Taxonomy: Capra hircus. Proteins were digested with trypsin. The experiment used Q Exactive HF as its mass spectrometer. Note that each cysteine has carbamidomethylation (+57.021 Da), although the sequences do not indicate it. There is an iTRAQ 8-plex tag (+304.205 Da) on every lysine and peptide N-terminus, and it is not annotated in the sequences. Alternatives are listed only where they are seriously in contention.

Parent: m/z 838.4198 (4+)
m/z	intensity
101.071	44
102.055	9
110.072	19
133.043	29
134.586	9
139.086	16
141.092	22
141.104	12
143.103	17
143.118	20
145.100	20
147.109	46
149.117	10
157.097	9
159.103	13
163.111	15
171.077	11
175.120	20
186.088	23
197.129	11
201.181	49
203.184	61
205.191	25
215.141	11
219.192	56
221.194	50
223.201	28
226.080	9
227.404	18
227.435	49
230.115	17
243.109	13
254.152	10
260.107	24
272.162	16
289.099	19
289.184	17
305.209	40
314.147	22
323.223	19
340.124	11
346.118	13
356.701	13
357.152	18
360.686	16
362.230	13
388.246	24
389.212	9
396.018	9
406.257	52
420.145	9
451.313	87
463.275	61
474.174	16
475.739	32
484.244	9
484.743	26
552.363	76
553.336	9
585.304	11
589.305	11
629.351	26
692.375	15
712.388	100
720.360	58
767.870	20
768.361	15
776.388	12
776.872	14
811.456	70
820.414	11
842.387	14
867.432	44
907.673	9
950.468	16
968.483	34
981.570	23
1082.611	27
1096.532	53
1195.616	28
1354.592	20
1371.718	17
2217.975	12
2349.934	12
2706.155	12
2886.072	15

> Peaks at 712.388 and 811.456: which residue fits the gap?
Subtraction gives 99.068, which matches the residue mass of valine (V) (99.068).

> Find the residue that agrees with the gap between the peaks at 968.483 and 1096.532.
Difference 128.049, in line with glutamine (Q) (residue mass 128.059).

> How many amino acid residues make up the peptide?
Its length is 24 residues.

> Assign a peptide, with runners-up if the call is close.
TGPCFTQVNNQMCQGQLTGIVCTK
P(correct): 0.99

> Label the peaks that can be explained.
451.313 y1 | 552.363 y2 | 712.388 y3 | 356.701 y3²⁺ | 811.456 y4 | 981.570 y6 | 1082.611 y7 | 406.257 b1 | 463.275 b2 | 720.360 b4 | 867.432 b5 | 968.483 b6 | 1096.532 b7 | 1195.616 b8 | 950.468 b6-H2O | 346.118 internal CQG | 357.152 internal NNQ | 474.174 internal CQGQ | 101.071 immonium Q | 133.043 immonium C(cam) | 305.209 intact tag